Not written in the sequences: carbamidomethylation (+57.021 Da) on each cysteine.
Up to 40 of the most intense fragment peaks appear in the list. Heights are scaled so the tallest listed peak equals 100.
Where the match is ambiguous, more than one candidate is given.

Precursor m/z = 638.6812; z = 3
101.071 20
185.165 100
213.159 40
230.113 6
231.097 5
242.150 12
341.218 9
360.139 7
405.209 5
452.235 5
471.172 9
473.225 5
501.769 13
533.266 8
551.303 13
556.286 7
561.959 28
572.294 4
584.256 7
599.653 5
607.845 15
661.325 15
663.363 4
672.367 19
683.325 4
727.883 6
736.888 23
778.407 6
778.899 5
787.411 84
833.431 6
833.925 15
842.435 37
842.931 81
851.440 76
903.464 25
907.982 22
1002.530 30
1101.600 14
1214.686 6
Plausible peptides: {"VLQTEELVVNKQQRET": "99%"}
Modified residues: none
Chemical formula: C81H140N24O29
Protein: Semenogelin-2 (SEMG2, Q02383)
Position in protein: 195-210
Protein's organism: Homo sapiens
Cleavage: one end was not made by the enzyme
Residues the ladder does not order: N10-K11, R14-T16
Fragment annotation:
101.071 20 imm(Q)
185.165 100 a2
213.159 40 b2
230.113 6 int(QT)
231.097 5 y2-H2O
242.150 12 int(LQ)
341.218 9 b3
360.139 7 int(TEE)
405.209 5 y3
452.235 5 y7 2+
471.172 9 n/a
473.225 5 int(TEEL)
501.769 13 y8 2+
533.266 8 y4
551.303 13 y9 2+
556.286 7 n/a
561.959 28 n/a
572.294 4 n/a
584.256 7 n/a
599.653 5 n/a
607.845 15 y10 2+
661.325 15 y5
663.363 4 y11-H2O 2+
672.367 19 y11 2+
683.325 4 b6-NH3
727.883 6 y12-H2O 2+
736.888 23 y12 2+
778.407 6 y13-H2O 2+
778.899 5 y13-NH3 2+
787.411 84 y13 2+
833.431 6 n/a
833.925 15 n/a
842.435 37 y14-H2O 2+
842.931 81 y14-NH3 2+
851.440 76 y14 2+
903.464 25 y7
907.982 22 y15 2+
1002.530 30 y8
1101.600 14 y9
1214.686 6 y10

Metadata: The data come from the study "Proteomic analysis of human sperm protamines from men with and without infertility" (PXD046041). Source organism: Homo sapiens. Sample details: material: sperm; extract: acid-extracted protamines, gel bands of protamine 1 and 2. Protease for the digest: chymotrypsin. MS/MS acquired on Orbitrap Fusion Lumos.